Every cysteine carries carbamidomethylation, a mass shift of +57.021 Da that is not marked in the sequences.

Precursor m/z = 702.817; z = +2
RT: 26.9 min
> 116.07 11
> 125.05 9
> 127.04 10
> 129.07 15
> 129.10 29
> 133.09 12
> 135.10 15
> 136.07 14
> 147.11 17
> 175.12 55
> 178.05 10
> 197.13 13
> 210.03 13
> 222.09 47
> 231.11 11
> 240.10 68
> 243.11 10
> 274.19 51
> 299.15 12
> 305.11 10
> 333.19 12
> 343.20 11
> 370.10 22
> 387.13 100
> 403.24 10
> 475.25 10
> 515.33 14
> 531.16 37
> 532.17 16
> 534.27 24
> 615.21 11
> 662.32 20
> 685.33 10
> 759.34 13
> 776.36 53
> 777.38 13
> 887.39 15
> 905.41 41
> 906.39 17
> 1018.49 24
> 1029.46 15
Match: (pyro)-QQM(ox)LENQMEVR
Probability: 99%
Next best: none close
Monoisotopic mass: 1403.6173 Da
Share of listed intensity explained: 59%
Backbone bonds with an ion: 8 of 10
Source protein: Spectrin beta chain, non-erythrocytic 1 (Sptbn1, Q62261)
Position in protein: 1422-1432
Measured neutral mass: 1403.619 Da
Order taken from the database: Q1-Q2, M8-E9
Peak labels:
175.12	y1
222.09	b2-H2O
240.10	b2
243.11	internal NQ
274.19	y2
370.10	b3-NH3
387.13	b3
534.27	y4
662.32	y5
759.34	y6-NH3
776.36	y6
887.39	y7-H2O
905.41	y7
1018.49	y8

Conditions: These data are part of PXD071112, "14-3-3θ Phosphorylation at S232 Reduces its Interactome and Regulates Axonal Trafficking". Sample organism: Mus musculus. Sample conditions: material: cerebral cortex; genotype: Cre control; sex: female; time: 3 months of age; extract: anti-14-3-3θ immunoprecipitation. enzyme=trypsin. Which instrument and fragmentation? LTQ Orbitrap Velos and HCD.